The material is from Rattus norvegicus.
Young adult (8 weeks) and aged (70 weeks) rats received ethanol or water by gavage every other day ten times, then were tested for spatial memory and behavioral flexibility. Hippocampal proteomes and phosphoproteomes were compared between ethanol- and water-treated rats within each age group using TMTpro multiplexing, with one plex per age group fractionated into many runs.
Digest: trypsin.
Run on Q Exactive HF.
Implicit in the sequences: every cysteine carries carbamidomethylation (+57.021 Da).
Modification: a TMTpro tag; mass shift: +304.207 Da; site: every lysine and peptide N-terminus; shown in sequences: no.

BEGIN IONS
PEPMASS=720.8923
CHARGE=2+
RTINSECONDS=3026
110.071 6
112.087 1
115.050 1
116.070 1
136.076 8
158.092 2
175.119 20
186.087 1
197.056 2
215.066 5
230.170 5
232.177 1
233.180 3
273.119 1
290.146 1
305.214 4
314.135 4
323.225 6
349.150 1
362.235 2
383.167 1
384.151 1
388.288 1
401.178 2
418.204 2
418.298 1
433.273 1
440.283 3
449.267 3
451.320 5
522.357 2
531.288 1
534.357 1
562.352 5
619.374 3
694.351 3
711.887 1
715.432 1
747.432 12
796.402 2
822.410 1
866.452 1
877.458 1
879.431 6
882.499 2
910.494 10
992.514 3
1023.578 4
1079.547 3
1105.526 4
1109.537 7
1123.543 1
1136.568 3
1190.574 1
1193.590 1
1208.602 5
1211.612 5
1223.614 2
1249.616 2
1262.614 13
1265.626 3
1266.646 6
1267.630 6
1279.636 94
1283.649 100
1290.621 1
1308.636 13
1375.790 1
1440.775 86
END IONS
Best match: GSIGQYIQDR (99%)
PTMs: only the fixed ones
Precursor mass error: +0.5 ppm
Matched intensity: 37%
Bond coverage: 9 of 9
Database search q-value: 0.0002
Protein match: Ubiquitin carboxyl-terminal hydrolase CYLD (Cyld, Q66H62)
Residues: 44-53
Species: Rattus norvegicus
Observed mass: 1439.770 Da
Order taken from the database: none
Annotated peaks:
- imm R-NH3, 112.087
- imm Y, 136.076
- y1-NH3, 158.092
- y1, 175.119
- y2-NH3, 273.119
- y2, 290.146
- whole tag, 305.214
- internal GQY, 349.150
- b1, 362.235
- y3-NH3, 401.178
- y3, 418.204
- b2, 449.267
- y4, 531.288
- a3, 534.357
- b3, 562.352
- b4, 619.374
- y5, 694.351
- precursor-H2O++, 711.887
- b5, 747.432
- y6, 822.410
- y7, 879.431
- a6, 882.499
- b6, 910.494
- y8, 992.514
- b7, 1023.578
- y9, 1079.547
- precursor, 1440.775